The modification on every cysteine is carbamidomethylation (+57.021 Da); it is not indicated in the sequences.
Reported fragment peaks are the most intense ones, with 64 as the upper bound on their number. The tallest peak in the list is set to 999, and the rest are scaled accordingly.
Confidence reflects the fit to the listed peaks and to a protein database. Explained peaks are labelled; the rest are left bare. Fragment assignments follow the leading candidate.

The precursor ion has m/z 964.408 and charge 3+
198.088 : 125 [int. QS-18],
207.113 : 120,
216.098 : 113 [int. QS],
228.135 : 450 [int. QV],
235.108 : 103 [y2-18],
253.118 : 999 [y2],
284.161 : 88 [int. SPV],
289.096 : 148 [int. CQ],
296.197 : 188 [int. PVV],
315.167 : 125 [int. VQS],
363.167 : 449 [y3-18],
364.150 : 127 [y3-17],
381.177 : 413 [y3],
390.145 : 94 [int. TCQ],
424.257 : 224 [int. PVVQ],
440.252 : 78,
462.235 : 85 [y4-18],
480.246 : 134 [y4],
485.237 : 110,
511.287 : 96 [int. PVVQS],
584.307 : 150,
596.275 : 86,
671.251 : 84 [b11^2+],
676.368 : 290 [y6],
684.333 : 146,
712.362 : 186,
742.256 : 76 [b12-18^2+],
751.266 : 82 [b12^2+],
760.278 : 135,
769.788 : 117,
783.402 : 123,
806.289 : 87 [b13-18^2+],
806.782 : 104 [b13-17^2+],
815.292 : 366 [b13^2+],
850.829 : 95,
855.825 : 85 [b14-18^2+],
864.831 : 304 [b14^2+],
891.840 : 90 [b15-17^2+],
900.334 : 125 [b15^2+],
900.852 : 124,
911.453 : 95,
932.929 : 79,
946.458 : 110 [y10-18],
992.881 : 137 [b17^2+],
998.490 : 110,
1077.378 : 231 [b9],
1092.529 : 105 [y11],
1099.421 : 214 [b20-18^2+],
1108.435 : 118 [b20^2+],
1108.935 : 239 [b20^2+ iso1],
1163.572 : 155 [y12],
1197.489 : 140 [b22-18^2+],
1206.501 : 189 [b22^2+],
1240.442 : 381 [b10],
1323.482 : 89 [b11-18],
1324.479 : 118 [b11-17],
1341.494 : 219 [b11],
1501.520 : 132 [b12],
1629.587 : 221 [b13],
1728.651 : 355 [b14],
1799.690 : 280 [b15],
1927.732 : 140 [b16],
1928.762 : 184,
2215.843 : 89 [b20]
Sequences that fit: {"SDEYNSHDEYTCQVAQGSGSPVVQSF": "99%"}
Elemental formula: C121H175N33O48S; Monoisotopic mass: 2890.1988 Da; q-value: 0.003; Observed mass: 2890.202 Da

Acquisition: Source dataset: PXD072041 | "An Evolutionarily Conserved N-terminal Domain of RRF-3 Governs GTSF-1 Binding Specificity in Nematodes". Organisms in this study: Caenorhabditis briggsae and Pristionchus pacificus. Gravid adult lysate immunoprecipitation; short SDS-PAGE run, in-gel trypsin digestion, StageTip desalting; nano-LC C18 94 min gradient on Q Exactive Plus, top 10 data-dependent acquisition, label-free quantification with MaxQuant. The sample: material: whole animals (gravid adults); genotype: wild type; treatment: IgG control (rabbit IgG); time: adult; extract: immunoprecipitation. Peptides were generated by digestion with trypsin. The mass spectrometer used was Q Exactive Plus, with HCD as the fragmentation method.